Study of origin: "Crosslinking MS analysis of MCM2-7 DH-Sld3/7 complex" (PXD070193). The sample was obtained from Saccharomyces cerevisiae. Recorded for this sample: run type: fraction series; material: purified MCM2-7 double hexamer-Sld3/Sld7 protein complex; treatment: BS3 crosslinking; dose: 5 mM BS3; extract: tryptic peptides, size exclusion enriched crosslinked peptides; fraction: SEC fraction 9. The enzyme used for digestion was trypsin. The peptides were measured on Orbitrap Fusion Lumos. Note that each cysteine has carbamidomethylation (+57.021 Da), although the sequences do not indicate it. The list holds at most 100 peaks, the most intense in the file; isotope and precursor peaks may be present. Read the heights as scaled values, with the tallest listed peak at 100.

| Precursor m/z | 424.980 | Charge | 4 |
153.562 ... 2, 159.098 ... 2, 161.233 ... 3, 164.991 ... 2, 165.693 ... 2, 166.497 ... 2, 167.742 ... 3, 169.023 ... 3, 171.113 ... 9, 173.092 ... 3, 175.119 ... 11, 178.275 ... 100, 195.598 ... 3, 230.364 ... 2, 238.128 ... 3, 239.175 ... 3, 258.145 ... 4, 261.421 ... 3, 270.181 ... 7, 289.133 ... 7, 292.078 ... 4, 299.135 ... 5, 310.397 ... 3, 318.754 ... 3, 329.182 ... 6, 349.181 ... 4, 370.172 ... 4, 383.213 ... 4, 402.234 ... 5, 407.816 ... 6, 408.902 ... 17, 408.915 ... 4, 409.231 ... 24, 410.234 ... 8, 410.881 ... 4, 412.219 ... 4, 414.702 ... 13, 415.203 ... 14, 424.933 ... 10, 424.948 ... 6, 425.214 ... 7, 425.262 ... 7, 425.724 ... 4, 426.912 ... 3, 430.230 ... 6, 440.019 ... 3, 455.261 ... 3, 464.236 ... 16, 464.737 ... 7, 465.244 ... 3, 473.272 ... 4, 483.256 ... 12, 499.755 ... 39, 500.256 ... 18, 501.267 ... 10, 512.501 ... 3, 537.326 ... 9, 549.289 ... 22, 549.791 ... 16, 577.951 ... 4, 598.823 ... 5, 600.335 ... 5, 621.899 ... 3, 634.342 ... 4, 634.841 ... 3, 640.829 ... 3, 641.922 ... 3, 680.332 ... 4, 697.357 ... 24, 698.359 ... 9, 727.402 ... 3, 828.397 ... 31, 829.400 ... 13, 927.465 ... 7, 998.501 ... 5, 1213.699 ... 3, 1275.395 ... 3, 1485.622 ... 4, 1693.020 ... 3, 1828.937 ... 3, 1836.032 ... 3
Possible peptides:
1) TASGIAVVAVMCKPHR: secure, 99%
PTMs: only the fixed ones
Formula: C72H125N23O20S2
Bonds covered: 11 of 15
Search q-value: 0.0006
From protein: Elongator complex protein 3 (ELP3, Q02908)
Protein positions: 92-107
Organism: Saccharomyces cerevisiae
Order taken from the database: T1-A2, S3-I5, P14-H15
Marked peaks: y(1) (175.119) | y(3) (409.231) | y(4) (537.326) | y(5) (697.357) | y(5) 2+ (349.181) | y(6) (828.397) | y(6) 2+ (414.702) | y(7) (927.465) | y(7) 2+ (464.236) | y(8) (998.501) | y(8) 2+ (499.755) | y(9) 2+ (549.289) | y(10) 2+ (598.823) | y(11) 2+ (634.342) | b(2) (173.092) | b(5) (430.230) | b(6) (501.267) | b(7) (600.335) | y(5)-NH3 (680.332) | b(4)-H2O (299.135) | b(5)-H2O (412.219) | b(6)-H2O (483.256) | a(5) (402.234) | a(6) (473.272) | internal GI (171.113) | internal SGI (258.145) | internal AVV (270.181) | internal CK (289.133) | internal MC (292.078) | internal ASGI (329.182) | y(3) isotope (410.234) | y(7) 2+ isotope (464.737) | y(8) 2+ isotope (500.256) | y(9) 2+ isotope (549.791) | y(11) 2+ isotope (634.841) | y(5) isotope (698.359) | y(6) isotope (829.400)